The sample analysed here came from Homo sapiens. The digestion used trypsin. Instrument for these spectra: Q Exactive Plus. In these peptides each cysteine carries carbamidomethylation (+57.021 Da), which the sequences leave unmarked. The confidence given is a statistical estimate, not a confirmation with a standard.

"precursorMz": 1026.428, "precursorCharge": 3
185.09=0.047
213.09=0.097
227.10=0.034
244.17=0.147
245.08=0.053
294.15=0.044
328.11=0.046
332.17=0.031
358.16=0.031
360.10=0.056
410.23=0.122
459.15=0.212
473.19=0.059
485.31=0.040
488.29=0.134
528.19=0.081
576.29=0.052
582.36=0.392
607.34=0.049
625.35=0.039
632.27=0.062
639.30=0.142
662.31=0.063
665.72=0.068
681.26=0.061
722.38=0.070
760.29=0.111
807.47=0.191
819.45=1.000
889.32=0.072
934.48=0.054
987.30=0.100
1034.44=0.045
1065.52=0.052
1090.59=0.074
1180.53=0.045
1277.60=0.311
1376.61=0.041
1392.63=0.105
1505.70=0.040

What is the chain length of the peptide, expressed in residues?
26 residues.

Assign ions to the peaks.
244.17 y2 +PK | 488.29 y4 +PF | 625.35 y5 +H | 819.45 y7 +PP | 410.23 y7 2+ | 934.48 y8 +D | 1065.52 y9 +M | 1180.53 y10 +D | 1277.60 y11 +P | 639.30 y11 2+ | 1392.63 y12 +D | 1505.70 y13 +L | 294.15 b3 +VGH | 987.30 b8 | 665.72 b11 2+ +LDD | 760.29 b7-H3PO4 | 889.32 b8-H3PO4 | 681.26 b12-H3PO4 2+ | 185.09 internal DP-CO | 213.09 internal DP | 245.08 internal DE | 328.11 internal DPD | 332.17 internal PPH | 358.16 internal ELD | 360.10 internal DDE | 459.15 internal DPDM | 473.19 internal ELDD | 576.29 internal PPHPF

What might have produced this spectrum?
VGHMS[+79.9663]S[+79.9663]VELDDELLDPDMDPPHPFPK
Match probability: 0.99

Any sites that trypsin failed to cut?
None.

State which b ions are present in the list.
b3, b8 and b11.

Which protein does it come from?
H(+)/Cl(-) exchange transporter 7 (CLCN7, P51798), residues 56 to 81.